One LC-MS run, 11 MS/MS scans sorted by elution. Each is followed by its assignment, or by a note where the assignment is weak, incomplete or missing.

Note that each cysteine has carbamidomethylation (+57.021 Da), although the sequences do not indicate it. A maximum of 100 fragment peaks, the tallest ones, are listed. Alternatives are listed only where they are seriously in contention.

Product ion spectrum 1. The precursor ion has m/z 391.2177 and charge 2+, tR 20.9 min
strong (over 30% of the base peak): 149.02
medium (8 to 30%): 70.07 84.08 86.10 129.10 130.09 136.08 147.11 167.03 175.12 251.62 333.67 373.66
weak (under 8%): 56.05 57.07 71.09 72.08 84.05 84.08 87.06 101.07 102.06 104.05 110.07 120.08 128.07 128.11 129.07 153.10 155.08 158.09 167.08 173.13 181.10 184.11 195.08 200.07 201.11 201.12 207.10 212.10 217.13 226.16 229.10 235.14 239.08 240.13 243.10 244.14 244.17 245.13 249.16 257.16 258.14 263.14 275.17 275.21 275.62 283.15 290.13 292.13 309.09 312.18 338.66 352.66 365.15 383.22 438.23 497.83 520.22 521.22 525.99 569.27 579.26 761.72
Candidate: no reliable match
Observed mass: 780.421 Da

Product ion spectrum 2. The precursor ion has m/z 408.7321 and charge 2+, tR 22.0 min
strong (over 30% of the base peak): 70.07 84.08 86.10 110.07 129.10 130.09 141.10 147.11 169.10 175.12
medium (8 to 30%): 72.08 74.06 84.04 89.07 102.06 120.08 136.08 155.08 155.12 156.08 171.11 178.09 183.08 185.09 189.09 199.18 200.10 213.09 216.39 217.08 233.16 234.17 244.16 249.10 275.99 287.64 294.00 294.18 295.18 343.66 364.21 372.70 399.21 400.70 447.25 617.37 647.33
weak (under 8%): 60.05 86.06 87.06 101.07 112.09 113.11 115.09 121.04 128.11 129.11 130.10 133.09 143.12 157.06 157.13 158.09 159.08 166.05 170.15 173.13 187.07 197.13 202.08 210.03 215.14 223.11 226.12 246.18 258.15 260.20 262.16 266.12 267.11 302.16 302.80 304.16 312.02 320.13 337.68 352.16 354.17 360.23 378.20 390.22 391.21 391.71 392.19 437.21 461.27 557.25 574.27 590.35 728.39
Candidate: AQGLSNVK, 80%
Observed mass: 815.450 Da
Fragment ions: {"y(1)": 147.11, "y(2)": 246.18, "y(3)": 360.23, "y(4)": 447.25, "y(6)": 617.37, "b(2)": 200.10, "y(1)-H2O": 129.10, "y(1)-NH3": 130.09, "y(7)-NH3": 728.39, "y(7)-H2O 2+": 364.21, "b(2)-NH3": 183.08, "GLS internal": 258.15, "S immonium": 60.05, "V immonium": 72.08, "Q-NH3 immonium": 84.04, "K-NH3 immonium": 84.08, "L/I immonium": 86.10, "N immonium": 87.06, "Q immonium": 101.07}

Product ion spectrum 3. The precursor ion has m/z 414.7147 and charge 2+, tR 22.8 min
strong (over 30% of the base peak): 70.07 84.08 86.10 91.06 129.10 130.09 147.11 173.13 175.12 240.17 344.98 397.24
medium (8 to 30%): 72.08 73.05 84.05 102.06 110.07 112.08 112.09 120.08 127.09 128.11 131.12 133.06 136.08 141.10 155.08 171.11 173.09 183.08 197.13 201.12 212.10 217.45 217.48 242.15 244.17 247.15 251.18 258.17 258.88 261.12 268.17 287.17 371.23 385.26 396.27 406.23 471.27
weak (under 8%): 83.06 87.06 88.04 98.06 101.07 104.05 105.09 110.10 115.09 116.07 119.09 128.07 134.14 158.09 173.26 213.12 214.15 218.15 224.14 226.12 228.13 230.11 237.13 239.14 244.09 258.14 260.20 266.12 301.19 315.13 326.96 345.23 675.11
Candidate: no reliable match
Observed mass: 827.415 Da

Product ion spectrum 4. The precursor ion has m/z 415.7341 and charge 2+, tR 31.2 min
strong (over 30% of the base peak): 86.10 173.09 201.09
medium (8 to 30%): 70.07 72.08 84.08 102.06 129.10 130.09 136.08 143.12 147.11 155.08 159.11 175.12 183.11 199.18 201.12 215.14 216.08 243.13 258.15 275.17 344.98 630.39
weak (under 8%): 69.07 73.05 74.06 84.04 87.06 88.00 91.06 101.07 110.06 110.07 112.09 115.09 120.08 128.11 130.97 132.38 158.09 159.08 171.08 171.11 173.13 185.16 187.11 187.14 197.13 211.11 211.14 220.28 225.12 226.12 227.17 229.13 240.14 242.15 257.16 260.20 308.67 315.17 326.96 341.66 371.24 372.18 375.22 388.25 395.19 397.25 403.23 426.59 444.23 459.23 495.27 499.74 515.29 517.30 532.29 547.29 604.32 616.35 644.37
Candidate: AELEIQK, 85%
Precursor mass error: -1.1 ppm | Cleavages seen: 5 of 6 | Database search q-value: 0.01 | Observed mass: 829.454 Da | Order taken from the database: A1-E2
Fragment ions: {"y(1)": 147.11, "y(2)": 275.17, "y(3)": 388.25, "y(4)": 517.30, "y(5)": 630.39, "b(2)": 201.09, "y(1)-H2O": 129.10, "y(1)-NH3": 130.09, "y(2)-H2O": 257.16, "y(2)-NH3": 258.15, "a(2)": 173.09, "E-H2O immonium": 84.04, "K-NH3 immonium": 84.08, "L/I immonium": 86.10, "Q immonium": 101.07, "E immonium": 102.06}

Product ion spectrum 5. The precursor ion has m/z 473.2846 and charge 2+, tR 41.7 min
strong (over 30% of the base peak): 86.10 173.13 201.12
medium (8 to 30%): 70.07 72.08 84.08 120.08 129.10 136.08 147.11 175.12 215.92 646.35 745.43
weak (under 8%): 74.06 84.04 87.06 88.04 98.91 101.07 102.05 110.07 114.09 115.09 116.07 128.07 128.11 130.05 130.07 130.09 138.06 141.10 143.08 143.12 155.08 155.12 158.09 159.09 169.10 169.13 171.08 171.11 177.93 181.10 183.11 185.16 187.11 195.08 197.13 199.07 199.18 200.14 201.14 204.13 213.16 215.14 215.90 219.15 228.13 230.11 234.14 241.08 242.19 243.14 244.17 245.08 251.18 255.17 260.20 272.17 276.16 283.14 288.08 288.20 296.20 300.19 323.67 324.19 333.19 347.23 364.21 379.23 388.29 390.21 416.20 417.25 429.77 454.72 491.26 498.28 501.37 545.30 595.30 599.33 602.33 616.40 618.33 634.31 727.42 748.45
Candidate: SLEDLKLK, 90%
Precursor mass error: +0.4 ppm | Cleavages seen: 7 of 7 | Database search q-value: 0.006 | Observed mass: 944.555 Da | Order taken from the database: none
Fragment ions: {"y(1)": 147.11, "y(2)": 260.20, "y(3)": 388.29, "y(4)": 501.37, "y(5)": 616.40, "y(7) 2+": 429.77, "b(2)": 201.12, "y(1)-H2O": 129.10, "y(1)-NH3": 130.09, "y(2)-H2O": 242.19, "y(5)-NH3 2+": 300.19, "y(6)-H2O": 727.42, "b(2)-H2O": 183.11, "a(2)": 173.13, "E-H2O immonium": 84.04, "K-NH3 immonium": 84.08, "L/I immonium": 86.10, "D immonium": 88.04, "E immonium": 102.05}

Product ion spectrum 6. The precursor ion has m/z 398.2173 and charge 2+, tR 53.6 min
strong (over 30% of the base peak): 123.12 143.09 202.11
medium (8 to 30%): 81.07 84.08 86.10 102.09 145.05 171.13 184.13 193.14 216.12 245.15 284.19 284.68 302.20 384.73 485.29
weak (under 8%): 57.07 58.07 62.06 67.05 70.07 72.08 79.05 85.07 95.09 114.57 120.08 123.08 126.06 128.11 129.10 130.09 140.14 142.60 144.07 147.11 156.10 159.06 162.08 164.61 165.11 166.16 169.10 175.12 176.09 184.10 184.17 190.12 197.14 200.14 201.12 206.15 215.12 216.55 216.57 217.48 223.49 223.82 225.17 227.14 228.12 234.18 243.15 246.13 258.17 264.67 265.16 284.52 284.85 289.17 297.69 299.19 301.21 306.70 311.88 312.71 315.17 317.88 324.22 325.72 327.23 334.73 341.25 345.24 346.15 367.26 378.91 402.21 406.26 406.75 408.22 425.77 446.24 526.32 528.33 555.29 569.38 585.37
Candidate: unknown
Observed mass: 794.420 Da

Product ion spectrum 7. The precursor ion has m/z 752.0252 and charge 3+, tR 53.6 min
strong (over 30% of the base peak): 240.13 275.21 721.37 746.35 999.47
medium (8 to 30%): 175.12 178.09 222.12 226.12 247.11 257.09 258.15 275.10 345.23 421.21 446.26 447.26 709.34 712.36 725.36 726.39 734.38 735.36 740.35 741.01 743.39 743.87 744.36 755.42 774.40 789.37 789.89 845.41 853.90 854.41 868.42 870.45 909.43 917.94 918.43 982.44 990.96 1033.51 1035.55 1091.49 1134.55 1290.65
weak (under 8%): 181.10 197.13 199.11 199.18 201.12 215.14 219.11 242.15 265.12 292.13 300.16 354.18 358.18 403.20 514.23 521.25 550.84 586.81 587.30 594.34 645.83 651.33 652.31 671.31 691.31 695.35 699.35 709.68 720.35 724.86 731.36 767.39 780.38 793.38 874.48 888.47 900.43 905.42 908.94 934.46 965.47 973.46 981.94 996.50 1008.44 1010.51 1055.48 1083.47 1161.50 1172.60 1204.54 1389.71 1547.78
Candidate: unknown
Observed mass: 2253.054 Da

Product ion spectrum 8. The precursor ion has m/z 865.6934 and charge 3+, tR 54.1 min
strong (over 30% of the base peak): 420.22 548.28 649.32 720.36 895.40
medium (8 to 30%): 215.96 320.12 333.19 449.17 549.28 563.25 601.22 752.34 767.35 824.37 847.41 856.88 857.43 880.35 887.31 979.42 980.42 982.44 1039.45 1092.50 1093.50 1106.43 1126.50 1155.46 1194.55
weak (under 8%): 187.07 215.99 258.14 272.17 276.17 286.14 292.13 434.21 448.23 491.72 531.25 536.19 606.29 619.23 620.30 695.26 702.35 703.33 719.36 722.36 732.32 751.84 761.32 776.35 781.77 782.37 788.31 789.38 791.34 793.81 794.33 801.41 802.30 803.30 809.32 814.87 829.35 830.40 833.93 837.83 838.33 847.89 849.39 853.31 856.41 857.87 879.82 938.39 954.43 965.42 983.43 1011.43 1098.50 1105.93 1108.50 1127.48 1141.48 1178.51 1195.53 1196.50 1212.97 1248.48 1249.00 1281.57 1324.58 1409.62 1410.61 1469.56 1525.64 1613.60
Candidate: none found
Observed mass: 2594.058 Da

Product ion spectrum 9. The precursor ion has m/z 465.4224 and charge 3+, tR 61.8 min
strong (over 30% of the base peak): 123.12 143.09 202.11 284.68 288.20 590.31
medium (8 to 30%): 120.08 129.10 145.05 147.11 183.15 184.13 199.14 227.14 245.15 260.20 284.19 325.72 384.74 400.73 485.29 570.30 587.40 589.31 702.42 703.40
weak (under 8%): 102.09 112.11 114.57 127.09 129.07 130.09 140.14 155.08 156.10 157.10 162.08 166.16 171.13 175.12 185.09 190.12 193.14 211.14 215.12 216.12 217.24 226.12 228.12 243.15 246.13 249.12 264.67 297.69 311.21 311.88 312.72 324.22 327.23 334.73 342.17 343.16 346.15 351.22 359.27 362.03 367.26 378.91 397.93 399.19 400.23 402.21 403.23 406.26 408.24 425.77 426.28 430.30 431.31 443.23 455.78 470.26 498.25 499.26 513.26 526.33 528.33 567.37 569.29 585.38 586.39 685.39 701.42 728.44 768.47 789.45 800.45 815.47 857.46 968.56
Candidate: no confident match
Observed mass: 1393.245 Da

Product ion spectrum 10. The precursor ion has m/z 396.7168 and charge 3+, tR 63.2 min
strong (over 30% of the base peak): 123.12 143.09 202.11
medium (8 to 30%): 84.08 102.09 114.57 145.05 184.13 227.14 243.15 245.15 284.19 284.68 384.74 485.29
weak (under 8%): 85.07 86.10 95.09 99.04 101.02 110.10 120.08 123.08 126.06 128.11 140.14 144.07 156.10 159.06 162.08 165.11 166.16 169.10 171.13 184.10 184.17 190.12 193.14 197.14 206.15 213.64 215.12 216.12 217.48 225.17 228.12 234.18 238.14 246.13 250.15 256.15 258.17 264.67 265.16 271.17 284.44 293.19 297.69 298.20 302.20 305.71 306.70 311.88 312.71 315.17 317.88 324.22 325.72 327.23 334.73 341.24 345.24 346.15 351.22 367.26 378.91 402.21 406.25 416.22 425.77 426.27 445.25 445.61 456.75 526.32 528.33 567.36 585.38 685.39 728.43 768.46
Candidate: unassigned
Observed mass: 1187.129 Da

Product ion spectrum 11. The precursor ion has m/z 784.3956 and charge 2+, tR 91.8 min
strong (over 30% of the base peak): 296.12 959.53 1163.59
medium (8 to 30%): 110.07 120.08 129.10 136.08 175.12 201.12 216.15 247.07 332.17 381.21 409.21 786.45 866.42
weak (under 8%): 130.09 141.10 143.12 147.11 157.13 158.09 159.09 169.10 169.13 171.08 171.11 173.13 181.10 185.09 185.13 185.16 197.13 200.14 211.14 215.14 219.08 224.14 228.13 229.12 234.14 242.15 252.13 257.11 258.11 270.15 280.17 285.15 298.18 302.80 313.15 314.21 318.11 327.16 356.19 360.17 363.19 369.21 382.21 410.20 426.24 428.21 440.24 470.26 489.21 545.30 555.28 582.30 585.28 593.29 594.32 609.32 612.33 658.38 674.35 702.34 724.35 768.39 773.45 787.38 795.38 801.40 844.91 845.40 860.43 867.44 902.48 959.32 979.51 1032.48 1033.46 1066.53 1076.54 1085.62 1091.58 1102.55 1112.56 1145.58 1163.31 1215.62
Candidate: no reliable match
Observed mass: 1566.777 Da

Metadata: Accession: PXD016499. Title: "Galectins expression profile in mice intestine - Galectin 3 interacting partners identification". Material from Mus musculus was analysed. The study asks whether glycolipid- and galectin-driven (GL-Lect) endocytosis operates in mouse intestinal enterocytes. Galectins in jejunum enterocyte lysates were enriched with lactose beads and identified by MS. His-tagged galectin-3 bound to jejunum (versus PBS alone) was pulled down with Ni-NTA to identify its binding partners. Experimental condition: strain: C57BL/6; material: jejunum enterocytes. Proteolysis: trypsin. The fragments were produced by HCD.